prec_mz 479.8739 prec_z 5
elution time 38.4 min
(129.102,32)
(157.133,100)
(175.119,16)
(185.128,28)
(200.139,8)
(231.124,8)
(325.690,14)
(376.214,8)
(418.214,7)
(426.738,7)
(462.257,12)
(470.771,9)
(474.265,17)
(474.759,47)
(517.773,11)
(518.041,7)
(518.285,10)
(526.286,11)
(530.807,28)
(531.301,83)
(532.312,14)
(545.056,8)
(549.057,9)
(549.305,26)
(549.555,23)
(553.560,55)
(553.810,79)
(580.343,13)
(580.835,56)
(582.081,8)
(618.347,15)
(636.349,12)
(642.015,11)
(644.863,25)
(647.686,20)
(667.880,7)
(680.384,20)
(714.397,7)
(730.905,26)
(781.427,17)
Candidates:
1. AIAAKHNKTTAQVLIRFPMQ(deam)R (95%)
Modified residues: deamidation on Q20
Formula: C106H179N33O28S
Calculated mass: 2394.3318 Da
Explained intensity: 53%
Protein: Aldo-keto reductase family 1 member B1 (AKR1B1, P15121)
Position in protein: 236-256
Protein's organism: Homo sapiens
Measured neutral mass: 2394.333 Da
Stretches of unproven order: A1-I2, A3-K5, H6-K8, R16-Q20
Peak labels: 157.133 a2 | 175.119 y1 | 185.128 b2 | 200.139 int AK | 418.214 y6++ | 474.759 y7++ | 531.301 y8++ | 580.835 y9++ | 618.347 b12++ | 636.349 y10-NH3++ | 644.863 y10++ | 647.686 y16+++ | 667.880 b13++ | 680.384 y11++ | 730.905 y12++ | 781.427 y13++

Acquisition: In terms of species, the sample is from Homo sapiens. The sample was digested using trypsin. The fragments were produced by HCD.